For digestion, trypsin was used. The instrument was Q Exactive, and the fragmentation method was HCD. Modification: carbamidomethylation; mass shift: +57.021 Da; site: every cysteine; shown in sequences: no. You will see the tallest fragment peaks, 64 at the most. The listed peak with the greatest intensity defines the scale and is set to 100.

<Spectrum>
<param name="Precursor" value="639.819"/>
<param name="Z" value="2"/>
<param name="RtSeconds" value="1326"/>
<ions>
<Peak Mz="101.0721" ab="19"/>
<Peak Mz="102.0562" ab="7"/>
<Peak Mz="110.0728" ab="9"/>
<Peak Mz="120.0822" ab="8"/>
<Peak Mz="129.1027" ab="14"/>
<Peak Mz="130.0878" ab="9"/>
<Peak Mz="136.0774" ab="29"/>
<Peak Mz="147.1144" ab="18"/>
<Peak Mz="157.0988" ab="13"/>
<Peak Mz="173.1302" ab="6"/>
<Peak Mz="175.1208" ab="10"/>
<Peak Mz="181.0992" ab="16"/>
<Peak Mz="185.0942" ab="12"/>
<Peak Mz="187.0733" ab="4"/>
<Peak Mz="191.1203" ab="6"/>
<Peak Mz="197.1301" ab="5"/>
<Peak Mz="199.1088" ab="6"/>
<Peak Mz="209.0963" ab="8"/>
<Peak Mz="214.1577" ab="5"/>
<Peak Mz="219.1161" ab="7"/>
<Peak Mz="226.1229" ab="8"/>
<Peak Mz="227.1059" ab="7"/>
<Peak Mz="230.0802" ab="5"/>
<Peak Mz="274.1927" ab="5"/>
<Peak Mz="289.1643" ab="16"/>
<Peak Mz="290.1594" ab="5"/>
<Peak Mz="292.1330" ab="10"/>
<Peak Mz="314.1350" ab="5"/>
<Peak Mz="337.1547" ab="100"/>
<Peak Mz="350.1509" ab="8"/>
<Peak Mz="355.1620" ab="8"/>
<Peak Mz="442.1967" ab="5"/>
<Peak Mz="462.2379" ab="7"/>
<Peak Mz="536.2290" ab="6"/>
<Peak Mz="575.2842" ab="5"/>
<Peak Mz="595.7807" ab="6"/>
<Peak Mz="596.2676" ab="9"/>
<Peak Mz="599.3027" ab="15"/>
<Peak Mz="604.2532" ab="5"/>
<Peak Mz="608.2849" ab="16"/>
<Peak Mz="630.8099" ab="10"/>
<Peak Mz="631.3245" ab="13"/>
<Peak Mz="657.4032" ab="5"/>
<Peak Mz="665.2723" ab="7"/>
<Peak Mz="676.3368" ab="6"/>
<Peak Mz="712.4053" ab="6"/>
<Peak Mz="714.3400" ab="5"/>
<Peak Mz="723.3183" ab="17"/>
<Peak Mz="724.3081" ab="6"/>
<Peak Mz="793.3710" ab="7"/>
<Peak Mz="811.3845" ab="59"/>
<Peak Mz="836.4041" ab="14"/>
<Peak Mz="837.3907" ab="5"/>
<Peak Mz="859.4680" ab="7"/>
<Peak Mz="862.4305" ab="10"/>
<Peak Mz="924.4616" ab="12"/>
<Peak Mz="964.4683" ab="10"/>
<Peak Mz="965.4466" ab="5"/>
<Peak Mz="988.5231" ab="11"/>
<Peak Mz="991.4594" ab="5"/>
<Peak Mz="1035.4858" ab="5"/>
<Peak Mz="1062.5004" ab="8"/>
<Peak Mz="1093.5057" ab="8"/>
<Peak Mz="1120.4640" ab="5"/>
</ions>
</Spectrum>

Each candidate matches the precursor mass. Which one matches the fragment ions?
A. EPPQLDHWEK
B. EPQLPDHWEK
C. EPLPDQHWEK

B fits best. Series b and y, matched ions: 5 for A, 8 for B and 5 for C.

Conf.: 99%
Fragment ions: Imm-Q at 101.0721; a1 at 102.0562; Imm-H at 110.0728; y1-H2O at 129.1027; y1-NH3 at 130.0878; y1 at 147.1144; a2 at 199.1088; b2-H2O at 209.0963; int. PQ at 226.1229; b2 at 227.1059; b3-H2O at 337.1547; int. PDH at 350.1509; b3 at 355.1620; y3 at 462.2379; int. PDHW at 536.2290; y9(2+) at 575.2842; y4 at 599.3027; precursor-H2O(2+) at 630.8099; int. PDHWE at 665.2723; y5 at 714.3400; y6-H2O at 793.3710; y6 at 811.3845; y7 at 924.4616; y8-NH3 at 1035.4858